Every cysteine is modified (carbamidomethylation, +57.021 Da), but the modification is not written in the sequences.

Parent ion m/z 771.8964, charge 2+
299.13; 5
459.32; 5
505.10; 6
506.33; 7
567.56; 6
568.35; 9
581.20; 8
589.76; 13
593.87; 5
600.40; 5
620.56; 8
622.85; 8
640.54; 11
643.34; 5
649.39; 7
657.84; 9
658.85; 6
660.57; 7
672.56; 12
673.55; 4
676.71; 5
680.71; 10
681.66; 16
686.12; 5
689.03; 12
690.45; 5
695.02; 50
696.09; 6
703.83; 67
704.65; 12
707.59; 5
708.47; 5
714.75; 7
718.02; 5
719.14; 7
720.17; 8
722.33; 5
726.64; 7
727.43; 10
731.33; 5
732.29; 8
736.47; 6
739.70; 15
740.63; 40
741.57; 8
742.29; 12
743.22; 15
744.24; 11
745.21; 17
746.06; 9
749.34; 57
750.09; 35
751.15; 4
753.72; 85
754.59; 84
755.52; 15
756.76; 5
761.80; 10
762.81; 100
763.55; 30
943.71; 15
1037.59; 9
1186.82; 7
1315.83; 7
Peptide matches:
* NLENEGK[+8.0142]EDK[+8.0142]ASGK[+8.0142] (99%)
Modified residues: a heavy SILAC label on K7, a heavy SILAC label on K10 and a heavy SILAC label on K14
Elemental formula: C43[13C]18H103N13[15N]6O26
Precursor mass error: +2.3 ppm
Intensity explained: 26%
Backbone bonds with an ion: 7 of 13
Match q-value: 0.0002
Organism: Staphylococcus aureus
Order not fixed by the main ion series: N1-L2, N4-E5, G6-K7, E8-D9, K10-A11, S12-G13
Assignments: precursor-18(2+) (762.81), b13(2+) (695.02), y7 (750.09), y9 (943.71), b9 (1037.59), y7-18 (732.29), b11(2+) (622.85), y12 (1315.83), y5 (506.33), b5 (600.40), y11(2+) (593.87), y3 (299.13), y7 13C (751.15)

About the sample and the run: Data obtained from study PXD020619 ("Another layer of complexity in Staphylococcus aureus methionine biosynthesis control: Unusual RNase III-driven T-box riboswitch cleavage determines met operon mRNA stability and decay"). The biological material was derived from Staphylococcus aureus subsp. aureus str. Newman. Proteins were digested with trypsin. Note that fragmentation was by CID. Fragments were measured at unit resolution, so match them within 0.5 m/z.